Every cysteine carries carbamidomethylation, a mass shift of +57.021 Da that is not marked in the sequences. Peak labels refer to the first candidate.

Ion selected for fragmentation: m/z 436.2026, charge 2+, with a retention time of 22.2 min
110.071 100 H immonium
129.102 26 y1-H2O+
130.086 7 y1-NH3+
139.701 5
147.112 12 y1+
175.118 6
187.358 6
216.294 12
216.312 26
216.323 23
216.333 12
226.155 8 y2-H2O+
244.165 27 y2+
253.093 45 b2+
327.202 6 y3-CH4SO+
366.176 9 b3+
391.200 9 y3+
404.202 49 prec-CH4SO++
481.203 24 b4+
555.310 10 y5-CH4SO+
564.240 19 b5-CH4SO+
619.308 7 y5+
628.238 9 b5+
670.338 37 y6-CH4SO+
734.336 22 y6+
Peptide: HDIDM[Oxidation]PK - 99%
Molecular formula: C36H58N10O13S; Calculated mass: 870.3906 Da; Error: +0.1 ppm; Share of listed intensity explained: 82%; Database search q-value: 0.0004; Precursor neutral mass: 870.391 Da; Residues the ladder does not order: none

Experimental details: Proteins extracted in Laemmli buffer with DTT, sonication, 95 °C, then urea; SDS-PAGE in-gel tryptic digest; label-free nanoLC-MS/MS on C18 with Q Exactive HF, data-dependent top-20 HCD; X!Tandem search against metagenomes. Sample details: organism: microbial mat metagenome (Epsilon- and Gammaproteobacteria); material: filamentous microbial biofilm; setting: shallow-water marine gas vent, about 3 m depth; extract: total protein, Laemmli buffer and urea, in-gel trypsin digest; method: label-free nanoLC-MS/MS, C18, Q Exactive HF, data-dependent acquisition. The proteins were cleaved with trypsin.